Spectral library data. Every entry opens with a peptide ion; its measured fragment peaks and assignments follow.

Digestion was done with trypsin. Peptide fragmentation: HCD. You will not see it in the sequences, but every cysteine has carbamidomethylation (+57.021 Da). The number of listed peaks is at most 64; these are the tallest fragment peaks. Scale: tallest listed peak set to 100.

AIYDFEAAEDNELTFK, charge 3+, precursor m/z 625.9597
```
102.056 | 25 <imm E>
110.072 | 33
120.081 | 70 <imm F>
129.102 | 34 <y1-H2O>
130.086 | 19 <y1-NH3>
136.076 | 87 <imm Y>
143.082 | 18
147.113 | 27 <y1>
157.134 | 98 <a2>
161.092 | 22
171.076 | 17
173.092 | 12
173.129 | 13
175.119 | 35
183.149 | 18
185.129 | 45 <b2>
189.087 | 26
197.129 | 7
201.087 | 18
201.124 | 19
207.113 | 17
211.144 | 17
215.140 | 8
229.119 | 14
235.108 | 36
235.144 | 7
249.124 | 20
251.103 | 12
258.108 | 7
268.166 | 14
270.181 | 7
277.119 | 30
279.098 | 32
284.161 | 53
294.181 | 42 <y2>
300.155 | 20
302.172 | 13
312.156 | 7
348.155 | 23 <FEA internal>
355.198 | 13
357.178 | 7 <NEL internal>
373.210 | 15
392.146 | 13 <DFE internal>
395.228 | 49 <y3>
411.187 | 7
413.239 | 11
414.272 | 12
426.167 | 14 <YDF internal>
463.182 | 13 <DFEA internal>
463.219 | 12 <b4>
508.314 | 26 <y4>
522.304 | 17
637.356 | 7 <y5>
651.346 | 47
751.398 | 23 <y6>
766.374 | 78
866.425 | 39 <y7>
879.458 | 81
918.494 | 7
950.495 | 100
995.471 | 31 <y8>
1063.577 | 26
1066.505 | 21 <y9>
1137.538 | 18 <y10>
```
Match probability: 0.98

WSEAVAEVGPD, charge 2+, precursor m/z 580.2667
```
102.055 | 5 <imm E>
110.072 | 9
120.081 | 9
127.087 | 23 <GP-CO internal>
129.102 | 14
130.065 | 5
130.087 | 6
136.076 | 12
143.118 | 4 <AV-CO internal>
147.113 | 9
155.082 | 23 <GP internal>
159.092 | 17 <imm W>
171.113 | 4 <AV internal>
173.092 | 6 <EA-CO internal>
173.129 | 6
175.119 | 9
183.113 | 4
185.165 | 4
187.144 | 4
197.129 | 4
201.087 | 13 <EA internal>
201.123 | 5
212.103 | 5
213.087 | 5 <y2-H2O>
213.942 | 9
213.955 | 11
215.139 | 10
217.082 | 5 <SE internal>
231.098 | 100 <y2>
249.160 | 4
260.196 | 5
270.108 | 8 <y3-H2O>
270.181 | 4
274.119 | 4 <b2>
288.119 | 64 <y3>
300.155 | 9 <EAV internal>
326.171 | 4
369.176 | 5 <y4-H2O>
385.149 | 7 <b3-H2O>
387.188 | 12 <y4>
403.161 | 4 <b3>
440.213 | 4
445.277 | 4
457.170 | 4
474.199 | 9 <b4>
504.317 | 6
528.245 | 5
530.804 | 7
545.273 | 4 <a5>
545.340 | 6
556.307 | 6
563.288 | 9
570.825 | 6
573.266 | 4 <b5>
587.267 | 4 <y6>
613.329 | 6
629.397 | 5
630.402 | 9
634.323 | 4
729.469 | 4
731.418 | 10
747.409 | 4
776.393 | 6
919.489 | 4
```
Match probability: 0.99

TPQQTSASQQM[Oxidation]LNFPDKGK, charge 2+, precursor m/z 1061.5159
```
101.072 | 12 <imm Q>
129.098 | 3
129.102 | 21 <y1-H2O>
165.872 | 3
171.113 | 16 <a2>
198.125 | 4 <PQ-CO internal>
199.108 | 5 <b2>
204.088 | 6
204.134 | 15 <y2>
226.119 | 13 <PQ internal>
240.098 | 4
244.130 | 3 <DK internal>
257.124 | 5 <QQ internal>
303.682 | 8
309.157 | 10 <b3-H2O>
314.220 | 4 <y3-H2O>
327.167 | 6 <b3>
332.230 | 32 <y3>
338.359 | 3
341.146 | 4
341.183 | 28 <PDK internal>
344.193 | 6
354.177 | 15 <PQQ internal>
357.250 | 16
398.204 | 4 <PDKG internal>
437.214 | 5 <b4-H2O>
447.259 | 4 <y4>
455.226 | 31 <b4>
507.186 | 4
526.299 | 14 <y5-H2O>
538.264 | 5 <b5-H2O>
544.310 | 100 <y5>
556.272 | 12 <b5>
581.268 | 3
623.357 | 4
643.306 | 5 <b6>
691.379 | 26 <y6>
696.333 | 4 <b7-H2O>
758.837 | 7
805.419 | 19 <y7>
918.505 | 13 <y8>
922.461 | 5
978.839 | 4
1001.546 | 4 <y9-CH4SO>
1011.495 | 4
1022.011 | 5
1029.517 | 6 <precursor-CH4SO(2+)>
1030.015 | 14 <precursor-CH4SO(2+) M+1>
1044.509 | 3
1053.001 | 4 <precursor-NH3(2+)>
1176.573 | 4 <y10-NH3>
1304.639 | 4 <y11-NH3>
1344.694 | 17 <y12-CH4SO>
1408.685 | 18 <y12>
1415.722 | 4 <y13-CH4SO>
1479.728 | 5 <y13>
1502.752 | 6 <y14-CH4SO>
1566.749 | 11 <y14>
1603.811 | 10 <y15-CH4SO>
1667.824 | 4
```
Match probability: 0.99

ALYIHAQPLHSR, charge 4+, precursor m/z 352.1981
```
110.072 | 100 <imm H>
119.050 | 5
120.081 | 8
129.103 | 14
136.076 | 98 <imm Y>
147.113 | 8
157.134 | 71 <a2>
158.093 | 5 <y1-NH3>
159.092 | 5
166.061 | 16
175.119 | 36 <y1>
181.109 | 20 <HA-CO internal>
183.076 | 6
183.150 | 11
185.129 | 9 <b2>
200.109 | 14 <y3(2+)>
201.124 | 8
209.104 | 48 <HA internal>
213.640 | 26
213.653 | 14
223.156 | 7 <IH-CO internal>
225.098 | 6 <HS internal>
232.141 | 9
234.124 | 10
249.160 | 55 <LY-CO internal>
251.151 | 21 <IH internal>
262.152 | 30 <y2>
277.155 | 10 <LY internal>
303.214 | 12
303.691 | 5
305.177 | 12 <y5(2+)>
315.839 | 38 <y8(3+)>
319.152 | 27
322.188 | 8 <IHA internal>
330.193 | 5
337.162 | 27 <HAQ internal>
347.168 | 6
348.204 | 5 <PLH internal>
360.200 | 5 <y6-H2O(2+)>
360.695 | 6 <y6-NH3(2+)>
381.199 | 6 <y3-H2O>
382.183 | 11 <y3-NH3>
387.207 | 5
396.204 | 6
399.210 | 78 <y3>
414.214 | 17 <YIH internal>
450.247 | 6 <IHAQ internal>
458.271 | 5
465.247 | 6
473.254 | 30 <y8(2+)>
485.252 | 7 <YIHA internal>
502.278 | 6
512.295 | 17 <y4>
515.293 | 5
547.300 | 7
548.319 | 6
592.322 | 7 <y5-NH3>
609.348 | 97 <y5>
613.309 | 16
719.397 | 6 <y6-H2O>
720.380 | 13 <y6-NH3>
737.405 | 27 <y6>
791.417 | 6 <y7-NH3>
808.443 | 57 <y7>
```
Match probability: 0.99